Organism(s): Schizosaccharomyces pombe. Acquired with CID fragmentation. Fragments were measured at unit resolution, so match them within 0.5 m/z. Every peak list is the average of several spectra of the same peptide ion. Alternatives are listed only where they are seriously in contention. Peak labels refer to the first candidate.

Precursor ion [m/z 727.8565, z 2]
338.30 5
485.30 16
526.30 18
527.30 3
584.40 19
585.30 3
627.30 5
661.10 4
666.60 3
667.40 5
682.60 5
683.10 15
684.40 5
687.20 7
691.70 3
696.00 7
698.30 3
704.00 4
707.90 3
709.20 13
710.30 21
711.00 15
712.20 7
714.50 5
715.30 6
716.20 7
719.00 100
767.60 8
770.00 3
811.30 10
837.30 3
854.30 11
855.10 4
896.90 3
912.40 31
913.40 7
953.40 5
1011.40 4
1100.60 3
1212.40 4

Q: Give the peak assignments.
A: 338.30 -> y2; 485.30 -> y3; 584.40 -> y4; 683.10 -> y5; 811.30 -> y6; 912.40 -> y7; 1011.40 -> y8; 526.30 -> b5-NH3; 627.30 -> b6-NH3; 854.30 -> b8-NH3; 953.40 -> b9-NH3; 1100.60 -> b10-NH3; 719.00 -> parent-H2O(2+); 527.30 -> b5-NH3+i; 585.30 -> y4+i; 913.40 -> y7+i

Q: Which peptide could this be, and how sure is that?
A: QNSNVTQVVM(+15.99)YR, probability 0.99

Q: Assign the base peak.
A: The peak at m/z 719.00 is the ion parent-H2O(2+), which here means the whole peptide after loss of water.

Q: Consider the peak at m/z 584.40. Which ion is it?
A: The ion at m/z 584.40 is y4, corresponding to the last 4 residues (VMYR), charge 1+.